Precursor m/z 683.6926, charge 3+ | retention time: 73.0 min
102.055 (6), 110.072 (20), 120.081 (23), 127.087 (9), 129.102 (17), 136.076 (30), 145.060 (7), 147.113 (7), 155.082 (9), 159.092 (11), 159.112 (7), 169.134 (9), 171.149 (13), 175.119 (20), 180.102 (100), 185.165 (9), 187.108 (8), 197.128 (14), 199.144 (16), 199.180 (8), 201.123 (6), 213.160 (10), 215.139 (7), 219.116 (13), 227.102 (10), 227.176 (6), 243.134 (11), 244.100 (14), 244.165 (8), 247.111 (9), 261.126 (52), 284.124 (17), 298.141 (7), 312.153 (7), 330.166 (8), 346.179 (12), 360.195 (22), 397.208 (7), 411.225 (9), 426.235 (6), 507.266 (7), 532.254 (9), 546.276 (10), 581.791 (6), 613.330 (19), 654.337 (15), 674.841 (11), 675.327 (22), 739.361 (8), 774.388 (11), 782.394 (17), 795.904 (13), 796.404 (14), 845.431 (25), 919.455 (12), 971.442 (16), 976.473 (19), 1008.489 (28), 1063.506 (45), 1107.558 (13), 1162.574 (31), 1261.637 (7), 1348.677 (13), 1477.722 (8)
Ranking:
- IM[+15.9949]VVLESVVSGHQFNAFR [almost certain, 99%]
Molecular formula: C92H145N25O26S
Monoisotopic mass: 2048.0513 Da
Intensity explained: 46%
Bond coverage: 14 of 17
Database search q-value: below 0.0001
Protein: Large ribosomal subunit protein bL33m (mRpL33, Q9W4L1)
Taxon: Drosophila melanogaster
Fragment matches:
261.126 → b2
1063.506 → y9
1162.574 → y10
845.431 → y15²⁺
120.081 → F immonium
360.195 → b3
110.072 → H immonium
175.119 → y1
976.473 → y8
782.394 → y6
654.337 → y5
197.128 → b2-CH4SO
796.404 → y14²⁺ isotope
795.904 → y14²⁺
1348.677 → y12
919.455 → y7
346.179 → int(M[+15.9949]VV)
674.841 → y12²⁺
532.254 → y9²⁺
330.166 → int(LES)
1477.722 → y13
739.361 → y13²⁺
312.153 → int(LES-H2O)
507.266 → y4
1261.637 → y11
102.055 → E immonium
581.791 → y10²⁺

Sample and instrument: The sample was sourced from Drosophila melanogaster. Protease for the digest: trypsin. Fragment spectra were generated by HCD and measured on Q Exactive.